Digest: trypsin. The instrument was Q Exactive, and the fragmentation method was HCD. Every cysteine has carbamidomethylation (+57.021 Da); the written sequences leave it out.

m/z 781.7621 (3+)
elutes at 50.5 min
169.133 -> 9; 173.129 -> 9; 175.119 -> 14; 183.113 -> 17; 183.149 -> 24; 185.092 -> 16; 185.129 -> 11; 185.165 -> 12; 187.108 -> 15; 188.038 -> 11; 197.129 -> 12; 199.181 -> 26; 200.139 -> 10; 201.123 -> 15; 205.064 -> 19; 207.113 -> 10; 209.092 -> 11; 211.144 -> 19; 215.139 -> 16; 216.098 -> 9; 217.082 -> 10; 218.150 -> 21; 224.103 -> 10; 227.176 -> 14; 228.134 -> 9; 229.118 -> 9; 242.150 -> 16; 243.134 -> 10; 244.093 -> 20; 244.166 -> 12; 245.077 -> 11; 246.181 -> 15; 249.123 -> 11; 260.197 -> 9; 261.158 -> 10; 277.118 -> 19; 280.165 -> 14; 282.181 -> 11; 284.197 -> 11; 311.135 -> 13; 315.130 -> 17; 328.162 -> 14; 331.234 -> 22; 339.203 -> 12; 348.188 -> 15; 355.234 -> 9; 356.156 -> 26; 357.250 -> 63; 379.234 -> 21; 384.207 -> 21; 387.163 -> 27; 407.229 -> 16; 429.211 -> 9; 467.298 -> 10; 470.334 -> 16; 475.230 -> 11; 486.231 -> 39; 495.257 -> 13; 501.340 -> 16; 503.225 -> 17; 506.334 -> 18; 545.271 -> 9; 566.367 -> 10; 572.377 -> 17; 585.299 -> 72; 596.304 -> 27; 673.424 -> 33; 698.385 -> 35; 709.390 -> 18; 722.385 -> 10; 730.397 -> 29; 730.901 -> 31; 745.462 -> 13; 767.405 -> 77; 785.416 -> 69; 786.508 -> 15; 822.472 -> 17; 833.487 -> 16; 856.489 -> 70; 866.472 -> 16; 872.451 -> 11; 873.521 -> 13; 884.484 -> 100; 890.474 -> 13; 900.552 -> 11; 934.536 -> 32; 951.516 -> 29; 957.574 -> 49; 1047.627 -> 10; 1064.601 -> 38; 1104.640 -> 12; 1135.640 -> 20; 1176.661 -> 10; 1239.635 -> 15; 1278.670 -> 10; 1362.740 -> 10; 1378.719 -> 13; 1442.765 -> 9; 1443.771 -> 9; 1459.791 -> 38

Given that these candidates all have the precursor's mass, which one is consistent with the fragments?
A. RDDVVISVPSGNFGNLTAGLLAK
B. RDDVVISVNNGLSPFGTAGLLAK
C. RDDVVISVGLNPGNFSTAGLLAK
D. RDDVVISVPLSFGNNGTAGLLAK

RDDVVISVPSGNFGNLTAGLLAK, labeled A.

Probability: 99%
Fragment assignments:
mz,ion
200.139,y2-H2O
201.123,y2-NH3
218.150,y2
242.150,int. AGL
284.197,int. GLL
331.234,y3
355.234,int. AGLL
356.156,int. PSGN
384.207,b7-H2O++
387.163,b3
486.231,b4
501.340,y5
503.225,int. PSGNF
572.377,y6
585.299,b5
673.424,y7
698.385,b6
730.397,y15++
730.901,y15++ M+1
767.405,b7-H2O
785.416,b7
786.508,y8
856.489,a8
866.472,b8-H2O
884.484,b8
900.552,y9
957.574,y10
1104.640,y11
1239.635,b12
1362.740,y14
1442.765,y15-NH3
1443.771,y15-NH3 M+1
1459.791,y15